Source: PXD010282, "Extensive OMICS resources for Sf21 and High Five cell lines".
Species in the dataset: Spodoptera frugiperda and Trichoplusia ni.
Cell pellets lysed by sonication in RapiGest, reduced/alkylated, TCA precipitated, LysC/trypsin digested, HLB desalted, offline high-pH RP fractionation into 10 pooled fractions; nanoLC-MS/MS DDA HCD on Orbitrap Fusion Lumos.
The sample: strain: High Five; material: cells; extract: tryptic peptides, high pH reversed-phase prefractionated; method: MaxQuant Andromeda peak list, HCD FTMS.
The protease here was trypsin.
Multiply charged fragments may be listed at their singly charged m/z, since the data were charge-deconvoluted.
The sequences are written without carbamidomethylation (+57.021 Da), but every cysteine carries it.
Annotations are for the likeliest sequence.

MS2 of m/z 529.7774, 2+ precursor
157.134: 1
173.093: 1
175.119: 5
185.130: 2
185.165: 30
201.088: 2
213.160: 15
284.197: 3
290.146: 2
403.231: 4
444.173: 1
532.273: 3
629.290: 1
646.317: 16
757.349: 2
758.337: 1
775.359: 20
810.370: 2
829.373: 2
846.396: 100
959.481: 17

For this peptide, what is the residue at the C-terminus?
R = arginine.

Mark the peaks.
175.12 (y1), 290.15 (y2), 403.23 (y3), 532.27 (y4), 646.32 (y5), 775.36 (y6), 846.40 (y7), 959.48 (y8), 213.16 (b2), 284.20 (b3), 629.29 (y5-NH3), 757.35 (y6-H2O), 758.34 (y6-NH3), 829.37 (y7-NH3), 185.17 (a2), 157.13 (int. LA-CO), 173.09 (int. AE-CO), 185.13 (int. LA), 201.09 (int. AE), 444.17 (int. AENE)

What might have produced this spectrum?
VLAENEIDR 0.99